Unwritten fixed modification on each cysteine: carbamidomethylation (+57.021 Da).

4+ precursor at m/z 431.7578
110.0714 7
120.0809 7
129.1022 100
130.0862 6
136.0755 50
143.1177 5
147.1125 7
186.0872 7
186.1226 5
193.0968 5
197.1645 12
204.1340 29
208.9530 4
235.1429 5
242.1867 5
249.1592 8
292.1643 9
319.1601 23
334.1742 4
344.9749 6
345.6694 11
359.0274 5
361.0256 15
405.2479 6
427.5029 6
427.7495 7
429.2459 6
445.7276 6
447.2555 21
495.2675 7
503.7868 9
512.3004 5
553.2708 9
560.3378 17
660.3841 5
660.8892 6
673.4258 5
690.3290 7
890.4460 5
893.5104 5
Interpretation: KIYKIGQGYLIKDGK, probability 0.99
Mods: none
Elemental formula: C81H134N20O21
Calculated mass: 1723.0032 Da
Organism: Homo sapiens
Neutral mass: 1723.002 Da
Fragment matches:
110.0714 7 none
120.0809 7 none
129.1022 100 y1-H2O
130.0862 6 y1-NH3
136.0755 50 imm. Y
143.1177 5 none
147.1125 7 y1
186.0872 7 internal-GQ
186.1226 5 y2-H2O
193.0968 5 none
197.1645 12 none
204.1340 29 y2
208.9530 4 none
235.1429 5 none
242.1867 5 b2
249.1592 8 none
292.1643 9 internal-YK
319.1601 23 y3
334.1742 4 internal-GYL
344.9749 6 none
345.6694 11 none
359.0274 5 none
361.0256 15 none
405.2479 6 b3
427.5029 6 prec-NH3(4+)
427.7495 7 prec-NH3(4+) 13C
429.2459 6 y4-H2O
445.7276 6 none
447.2555 21 y4
495.2675 7 none
503.7868 9 none
512.3004 5 none
553.2708 9 none
560.3378 17 y5
660.3841 5 y12(2+)
660.8892 6 y12(2+) 13C
673.4258 5 y6
690.3290 7 none
890.4460 5 none
893.5104 5 y8

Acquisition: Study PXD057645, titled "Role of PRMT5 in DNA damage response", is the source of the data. Origin (species): Homo sapiens. The digest was prepared with trypsin. Peptides were fragmented with HCD and the spectra were recorded on Orbitrap Exploris 240.